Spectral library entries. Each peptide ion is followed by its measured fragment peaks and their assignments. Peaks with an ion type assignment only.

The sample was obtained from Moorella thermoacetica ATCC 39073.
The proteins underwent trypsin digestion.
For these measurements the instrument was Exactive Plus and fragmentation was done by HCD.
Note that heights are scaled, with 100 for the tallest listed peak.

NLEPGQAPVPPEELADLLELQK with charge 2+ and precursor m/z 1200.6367
* 186.09:3 <GQ internal>
* 200.14:8 <a2>
* 211.11:4 <b2-NH3>
* 228.13:11 <b2>
* 283.14:45 <PGQ internal>
* 354.18:49 <PGQA internal>
* 357.17:11 <b3>
* 388.25:4 <y3>
* 451.23:6 <PGQAP internal>
* 453.19:2 <PPEE internal>
* 517.30:9 <y4>
* 550.30:38 <PGQAPV internal>
* 566.28:4 <PPEEL internal>
* 622.28:5 <b6-NH3>
* 630.38:5 <y5>
* 639.31:5 <b6>
* 693.32:10 <b7-NH3>
* 710.34:18 <b7>
* 743.46:12 <y6>
* 747.90:18 <y13²⁺>
* 858.49:6 <y7>
* 906.47:6 <b9>
* 929.53:5 <y8>
* 1022.55:19 <y19²⁺>
* 1397.76:7 <y12>
* 1476.80:2 <y13-H2O>
* 1477.79:6 <y13-NH3>
* 1494.80:100 <y13>
* 1690.92:47 <y15>
* 1761.96:11 <y16>
* 2044.08:5 <y19>
* 2045.07:8 <y19 iso1>
ID confidence: very strong, 99%

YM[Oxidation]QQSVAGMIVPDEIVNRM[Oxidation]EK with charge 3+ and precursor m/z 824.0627
* 247.11:12 <b2-CH4SO>
* 311.11:38 <b2>
* 373.19:13 <AGMI internal>
* 439.16:13 <b3>
* 567.22:9 <b4>
* 591.81:16 <y10-CH4SO²⁺>
* 623.81:50 <y10²⁺>
* 673.34:17 <y11²⁺>
* 859.43:29 <y15²⁺>
* 881.38:11 <b8>
* 908.97:9 <y16²⁺>
* 952.48:19 <y17²⁺>
* 1008.00:10 <y18-NH3²⁺>
* 1034.53:13 <y8>
* 1072.03:14 <y19-NH3²⁺>
* 1080.54:10 <y19²⁺>
* 1182.61:54 <y10-CH4SO>
* 1246.61:100 <y10>
* 1281.68:11 <y11-CH4SO>
* 1345.67:21 <y11>
ID confidence: very strong, 99%

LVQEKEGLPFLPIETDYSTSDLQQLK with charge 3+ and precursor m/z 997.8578
* 211.14:53 <LP internal>
* 213.16:20 <b2>
* 217.13:23 <PF-CO internal>
* 245.13:49 <PF internal>
* 258.11:12 <QE internal>
* 260.20:17 <y2>
* 340.19:61 <PIE internal>
* 358.21:30 <LPF internal>
* 370.25:10 <y3-H2O>
* 371.23:14 <y3-NH3>
* 388.25:24 <y3>
* 428.25:13 <KEGL internal>
* 441.23:24 <PIET internal>
* 470.26:12 <b4>
* 497.78:13 <b9²⁺>
* 499.29:13 <y4-NH3>
* 516.31:21 <y4>
* 556.26:54 <PIETD internal>
* 629.40:45 <y5>
* 719.32:14 <PIETDY internal>
* 727.40:18 <b6>
* 744.42:24 <y6>
* 784.42:20 <b7>
* 831.45:46 <y7>
* 860.42:15 <y15-H2O²⁺>
* 897.50:83 <b8>
* 914.49:20 <y8-H2O>
* 932.50:56 <y8>
* 1019.54:100 <y9>
* 1141.62:49 <b10>
* 1182.60:70 <y10>
* 1226.71:26 <a11>
* 1236.70:11 <b11-H2O>
* 1254.71:94 <b11>
* 1297.62:49 <y11>
* 1398.67:66 <y12>
* 1509.71:19 <y13-H2O>
* 1510.69:11 <y13-NH3>
* 1527.71:57 <y13>
* 1640.81:15 <y14>
* 1719.84:11 <y15-H2O>
* 1737.85:87 <y15>
ID confidence: very strong, 99%

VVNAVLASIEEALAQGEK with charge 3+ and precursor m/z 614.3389
* 129.10:27 <y1-H2O>
* 130.09:16 <y1-NH3>
* 147.11:26 <y1>
* 157.13:14 <LA-CO internal>
* 158.09:11 <NA-CO internal>
* 171.15:69 <a2>
* 173.13:16 <SI-CO internal>
* 185.13:12 <LA internal>
* 185.16:10 <VL-CO internal>
* 186.09:19 <NA internal>
* 199.14:32 <b2>
* 201.12:10 <SI internal>
* 213.16:8 <VL internal>
* 215.14:9 <IE-CO internal>
* 241.08:10 <EE-H2O internal>
* 243.13:12 <IE internal>
* 258.14:9 <y2-H2O>
* 259.09:16 <EE internal>
* 284.19:8 <AVL internal>
* 285.15:50 <VNA internal>
* 313.19:24 <b3>
* 333.18:50 <y3>
* 356.23:9 <a4>
* 367.20:8 <b4-NH3>
* 384.22:54 <b4>
* 398.24:11 <NAVL internal>
* 443.22:16 <y4-H2O>
* 444.21:22 <y4-NH3>
* 461.23:36 <y4>
* 483.29:31 <b5>
* 532.27:100 <y5>
* 596.38:19 <b6>
* 645.35:62 <y6>
* 650.39:8 <b7-NH3>
* 667.42:11 <b7>
* 716.39:61 <y7>
* 736.43:16 <b8-H2O>
* 754.44:8 <b8>
* 827.42:11 <y8-H2O>
* 845.43:58 <y8>
* 849.52:8 <b9-H2O>
* 956.46:16 <y9-H2O>
* 974.47:61 <y9>
* 1087.56:11 <y10>
* 1174.60:16 <y11>
* 1245.63:13 <y12>
* 1358.71:10 <y13>
ID confidence: very strong, 99%

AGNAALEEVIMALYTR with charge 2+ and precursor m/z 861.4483
* 136.08:38 <immonium Y>
* 157.13:19 <AL-CO internal>
* 158.09:15 <y1-NH3>
* 175.12:53 <y1>
* 185.13:17 <AL internal>
* 186.09:48 <NA internal>
* 201.12:13 <EV-CO internal>
* 215.14:12 <LE-CO internal>
* 229.12:16 <EV internal>
* 243.11:41 <b3>
* 243.13:13 <LE internal>
* 286.15:16 <a4>
* 297.12:30 <b4-NH3>
* 314.14:30 <b4>
* 368.16:34 <b5-NH3>
* 385.18:22 <b5>
* 439.23:18 <y3>
* 481.24:12 <b6-NH3>
* 552.32:17 <y4>
* 623.35:30 <y5>
* 754.39:42 <y6>
* 867.47:58 <y7>
* 966.54:47 <y8>
* 1095.59:60 <y9>
* 1224.63:100 <y10>
* 1337.71:79 <y11>
* 1408.75:44 <y12>
ID confidence: very strong, 99%

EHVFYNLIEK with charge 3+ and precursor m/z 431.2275
* 102.06:9 <a1>
* 110.07:22 <immonium H>
* 120.08:50 <immonium F>
* 129.10:83 <y1-H2O>
* 130.09:26 <y1-NH3>
* 136.08:100 <immonium Y>
* 147.11:39 <y1>
* 249.10:21 <b2-H2O>
* 258.14:40 <y2-H2O>
* 267.11:28 <b2>
* 276.15:26 <y2>
* 348.17:17 <b3-H2O>
* 366.18:49 <b3>
* 495.23:10 <b4-H2O>
* 513.25:20 <b4>
* 599.34:9 <y5-NH3>
* 676.30:7 <b5>
ID confidence: very strong, 99%